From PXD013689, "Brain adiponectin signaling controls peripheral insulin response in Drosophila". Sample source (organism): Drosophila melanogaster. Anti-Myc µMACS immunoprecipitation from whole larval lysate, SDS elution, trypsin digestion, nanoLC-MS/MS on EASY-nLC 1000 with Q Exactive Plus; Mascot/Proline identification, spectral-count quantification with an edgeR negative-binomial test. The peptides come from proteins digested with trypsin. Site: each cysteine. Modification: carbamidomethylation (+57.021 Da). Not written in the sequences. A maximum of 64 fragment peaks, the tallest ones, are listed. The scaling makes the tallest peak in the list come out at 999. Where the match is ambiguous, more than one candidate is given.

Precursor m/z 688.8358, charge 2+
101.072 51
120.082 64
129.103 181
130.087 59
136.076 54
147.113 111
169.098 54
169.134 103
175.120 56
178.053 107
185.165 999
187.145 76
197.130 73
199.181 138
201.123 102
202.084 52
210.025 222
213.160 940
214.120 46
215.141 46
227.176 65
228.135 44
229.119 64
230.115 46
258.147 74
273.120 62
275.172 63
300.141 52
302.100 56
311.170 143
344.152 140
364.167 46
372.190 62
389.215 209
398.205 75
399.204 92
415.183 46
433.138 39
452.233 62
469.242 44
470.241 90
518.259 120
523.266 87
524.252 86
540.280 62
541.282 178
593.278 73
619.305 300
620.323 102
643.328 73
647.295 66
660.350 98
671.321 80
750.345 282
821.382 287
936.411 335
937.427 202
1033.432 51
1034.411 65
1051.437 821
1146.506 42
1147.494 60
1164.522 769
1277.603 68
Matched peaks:
y1: 147.113
y2: 275.172
y3: 389.215
y4: 518.259
y5: 619.305
y6: 750.345
y7: 821.382
y8: 936.411
y9: 1051.437
y10: 1164.522
y11: 1277.603
b2: 213.160
y1-H2O: 129.103
y1-NH3: 130.087
y2-NH3: 258.147
y3-NH3: 372.190
y9-H2O: 1033.432
y9-NH3: 1034.411
y10-H2O: 1146.506
y10-NH3: 1147.494
a2: 185.165
internal-LI-CO: 199.181
internal-ID-CO: 201.123
internal-LI: 227.176
internal-ID: 229.119
internal-DDA: 302.100
internal-IDDA: 415.183
internal-DDAM: 433.138
imm Q: 101.072
First choice: VLIDDAMTENQK, probability 0.90
Modified residues: none | Elemental formula: C57H97N15O22S | Share of listed intensity explained: 69% | Bond coverage: 11 of 11 | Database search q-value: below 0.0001 | From protein: serine--tRNA ligase (SerRS, Q9VQL1) | Protein positions: 110-121 | Precursor neutral mass: 1375.657 Da | Order not shown by the fragments: none